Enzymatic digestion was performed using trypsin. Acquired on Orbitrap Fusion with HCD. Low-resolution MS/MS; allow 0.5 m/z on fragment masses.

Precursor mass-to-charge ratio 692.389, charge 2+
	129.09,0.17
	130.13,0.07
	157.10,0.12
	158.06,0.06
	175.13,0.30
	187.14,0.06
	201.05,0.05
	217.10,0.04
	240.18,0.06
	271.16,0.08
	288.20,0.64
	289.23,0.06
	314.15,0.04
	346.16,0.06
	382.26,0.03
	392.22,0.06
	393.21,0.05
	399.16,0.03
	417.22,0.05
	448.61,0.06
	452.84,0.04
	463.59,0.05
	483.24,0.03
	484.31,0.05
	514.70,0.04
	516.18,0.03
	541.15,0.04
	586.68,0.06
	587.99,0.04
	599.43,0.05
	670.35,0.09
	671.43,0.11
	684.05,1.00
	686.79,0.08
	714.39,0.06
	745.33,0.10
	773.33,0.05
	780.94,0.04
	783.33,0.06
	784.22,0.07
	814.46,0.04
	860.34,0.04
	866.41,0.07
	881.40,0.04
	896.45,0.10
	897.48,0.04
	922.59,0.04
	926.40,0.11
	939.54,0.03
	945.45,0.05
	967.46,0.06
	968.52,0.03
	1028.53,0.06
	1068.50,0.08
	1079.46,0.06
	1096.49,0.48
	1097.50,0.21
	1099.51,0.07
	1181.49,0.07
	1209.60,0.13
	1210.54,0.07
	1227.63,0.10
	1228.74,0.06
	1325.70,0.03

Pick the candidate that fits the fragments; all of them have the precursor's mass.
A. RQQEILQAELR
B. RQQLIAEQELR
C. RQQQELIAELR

Best fit: C

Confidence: secure
Annotation:
288.20 → y2+
1096.49 → b9+
175.13 → y1+
1097.50 → b9+ isotope
129.09 → a1+
1209.60 → b10+
157.10 → y1-H2O+
896.45 → b7+
1227.63 → y10+
670.35 → b5+
1068.50 → a9+
271.16 → y2-NH3+
1099.51 → y9+
714.39 → y6+
1228.74 → y10+ isotope
967.46 → b8+
1079.46 → b9-NH3+
783.33 → b6+
417.22 → y3+
897.48 → b7+ isotope
939.54 → a8+
968.52 → b8+ isotope
399.16 → y3-H2O+